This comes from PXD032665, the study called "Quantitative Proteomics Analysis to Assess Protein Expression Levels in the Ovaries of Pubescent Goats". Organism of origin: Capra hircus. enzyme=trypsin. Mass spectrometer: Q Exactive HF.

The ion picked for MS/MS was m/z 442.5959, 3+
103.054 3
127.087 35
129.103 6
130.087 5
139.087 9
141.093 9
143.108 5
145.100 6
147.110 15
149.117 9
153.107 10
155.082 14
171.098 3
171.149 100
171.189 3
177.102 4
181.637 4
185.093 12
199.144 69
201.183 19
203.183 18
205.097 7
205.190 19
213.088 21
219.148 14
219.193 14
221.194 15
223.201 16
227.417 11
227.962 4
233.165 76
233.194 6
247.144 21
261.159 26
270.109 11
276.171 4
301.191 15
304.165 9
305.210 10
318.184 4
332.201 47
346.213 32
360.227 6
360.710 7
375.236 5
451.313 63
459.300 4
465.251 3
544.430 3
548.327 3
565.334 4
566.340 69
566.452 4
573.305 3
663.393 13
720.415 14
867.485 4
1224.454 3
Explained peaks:
mz,ion
127.087,GP-CO internal
155.082,GP internal
171.149,a2+
177.102,FG-CO internal
185.093,PD-CO internal
199.144,b2+
205.097,FG internal
213.088,PD internal
219.148,VF-CO internal
233.165,FI-CO internal
247.144,VF internal
261.159,FI internal
270.109,GPD internal
305.210,intact tag
332.201,y3++
346.213,b3+
360.227,VFI internal
360.710,y4++
451.313,y1+
459.300,b4+
548.327,y2-H2O+
566.340,y2+
663.393,b6+
720.415,y4+
867.485,y5+
ID: VVFIFGPDK[+304.2054]
Confidence in the match: firm, 99%
Modifications: an iTRAQ 8-plex tag on K9; Molecular formula: C58[13C]7H100N13[15N]O15; Theoretical neutral mass: 1324.7698 Da; Precursor mass error: -2.9 ppm; Bond coverage: 7 of 8; Neutral mass: 1324.766 Da; Order not fixed by the main ion series: none